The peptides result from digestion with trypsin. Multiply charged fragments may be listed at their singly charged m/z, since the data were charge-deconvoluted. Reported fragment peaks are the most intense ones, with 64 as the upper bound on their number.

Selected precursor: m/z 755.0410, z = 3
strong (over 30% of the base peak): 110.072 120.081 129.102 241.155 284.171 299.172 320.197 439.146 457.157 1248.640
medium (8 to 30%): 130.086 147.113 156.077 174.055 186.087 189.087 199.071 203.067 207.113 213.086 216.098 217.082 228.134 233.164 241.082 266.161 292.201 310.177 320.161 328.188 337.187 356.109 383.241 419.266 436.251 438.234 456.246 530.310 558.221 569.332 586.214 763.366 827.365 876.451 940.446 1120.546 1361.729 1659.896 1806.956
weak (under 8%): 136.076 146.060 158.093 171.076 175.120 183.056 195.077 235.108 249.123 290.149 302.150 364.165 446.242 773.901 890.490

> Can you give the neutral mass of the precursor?
Taking the proton mass 1.00728 off the m/z and then multiplying by 3 gives 2262.101 Da.

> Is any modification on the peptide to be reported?
Yes, the following: cyclisation to pyroglutamate on the N-terminus.

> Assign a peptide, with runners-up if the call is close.
- [Gln->pyro-Glu]-QEDTFINAIKDDFNVFVHK 0.99

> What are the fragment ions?
110.07 [imm. H] | 120.08 [imm. F] | 129.10 [y(1)-H2O] | 130.09 [y(1)-NH3] | 147.11 [y(1)] | 158.09 [internal NA-CO] | 186.09 [internal NA] | 189.09 [internal DT-CO] | 199.07 [internal DT-H2O] | 213.09 [a(2)] | 217.08 [internal DT] | 228.13 [internal IN] | 241.08 [b(2)] | 249.12 [internal TF] | 266.16 [y(2)-H2O] | 284.17 [y(2)] | 299.17 [internal INA] | 356.11 [b(3)] | 383.24 [y(3)] | 439.15 [b(4)-H2O] | 446.24 [internal FINA] | 457.16 [b(4)] | 530.31 [y(4)] | 586.21 [b(5)-H2O] | 773.90 [y(13) 2+] | 890.49 [y(7)] | 1120.55 [y(9)] | 1248.64 [y(10)] | 1361.73 [y(11)] | 1659.90 [y(14)] | 1806.96 [y(15)]

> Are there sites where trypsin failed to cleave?
Yes, 1: after K10.

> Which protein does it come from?
Nucleoporin NDC1 (LOC118269577, A0A9R0D581, Spodoptera frugiperda), residues 406 to 424.